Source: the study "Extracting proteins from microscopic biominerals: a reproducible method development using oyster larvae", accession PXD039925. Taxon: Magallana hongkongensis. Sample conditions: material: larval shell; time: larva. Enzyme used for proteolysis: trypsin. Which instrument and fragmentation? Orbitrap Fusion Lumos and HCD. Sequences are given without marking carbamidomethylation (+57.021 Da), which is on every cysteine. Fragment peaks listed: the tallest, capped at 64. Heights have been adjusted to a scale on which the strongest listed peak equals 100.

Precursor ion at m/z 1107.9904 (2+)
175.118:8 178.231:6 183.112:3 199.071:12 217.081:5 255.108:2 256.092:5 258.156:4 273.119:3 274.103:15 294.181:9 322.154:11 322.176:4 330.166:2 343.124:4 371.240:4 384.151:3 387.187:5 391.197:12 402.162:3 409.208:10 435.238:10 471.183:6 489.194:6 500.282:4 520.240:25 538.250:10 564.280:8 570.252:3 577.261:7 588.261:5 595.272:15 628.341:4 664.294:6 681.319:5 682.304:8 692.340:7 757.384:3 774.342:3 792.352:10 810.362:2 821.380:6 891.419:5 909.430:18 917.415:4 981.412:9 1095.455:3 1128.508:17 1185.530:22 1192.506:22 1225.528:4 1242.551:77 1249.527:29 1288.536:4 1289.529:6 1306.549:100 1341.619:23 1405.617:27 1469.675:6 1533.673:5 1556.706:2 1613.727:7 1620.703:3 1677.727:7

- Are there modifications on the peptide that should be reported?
  Yes. Present: cyclisation to pyroglutamate on the N-terminus and oxidation on M19.

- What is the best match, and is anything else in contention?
  1. (pyro)-QPLSEGSQVGGPNCEQEIM(ox)R, probability 99%

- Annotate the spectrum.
  y1 175.118
y2 322.154
y3 435.238
y4 564.280
y5 692.340
y6 821.380
y7 981.412
y8 1095.455
y9 1192.506
y10 1249.527
y11 1306.549
y12 1405.617
y13 1533.673
y14 1620.703
y15 1677.727
b3 322.176
b4 409.208
b5 538.250
b6 595.272
b7 682.304
b8 810.362
b9 909.430
y2-CH4SO 258.156
y3-CH4SO 371.240
y4-CH4SO 500.282
y5-CH4SO 628.341
y6-CH4SO 757.384
y7-CH4SO 917.415
y9-CH4SO 1128.508
y10-CH4SO 1185.530
y11-CH4SO 1242.551
y11-H2O 1288.536
y11-NH3 1289.529
y12-CH4SO 1341.619
y13-CH4SO 1469.675
y14-CH4SO 1556.706
y15-CH4SO 1613.727
b4-H2O 391.197
b5-H2O 520.240
b6-H2O 577.261
b7-H2O 664.294
b8-H2O 792.352
b9-H2O 891.419
a3 294.181
internal-SE-H2O 199.071
internal-SE 217.081
internal-GSQ-H2O 255.108
internal-SEG-H2O 256.092
internal-GSQ 273.119
internal-SEG 274.103
internal-LSE 330.166
internal-LSEG 387.187
internal-EGSQ 402.162

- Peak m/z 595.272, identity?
  m/z 595.272 is identified as b6, representing the first 6 residues (QPLSEG), charge 1+.

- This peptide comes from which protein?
  BPTI/Kunitz inhibitor domain-containing protein (A0A8W8I1V0, Magallana gigas), residues 87 to 106 (shared; other genes: 1).

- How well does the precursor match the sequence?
  The expected m/z is 1107.9913, making the error -0.9 ppm.

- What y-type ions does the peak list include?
  y1, y2, y3, y4, y5, y6, y7, y8, y9, y10, y11, y12, y13, y14 and y15.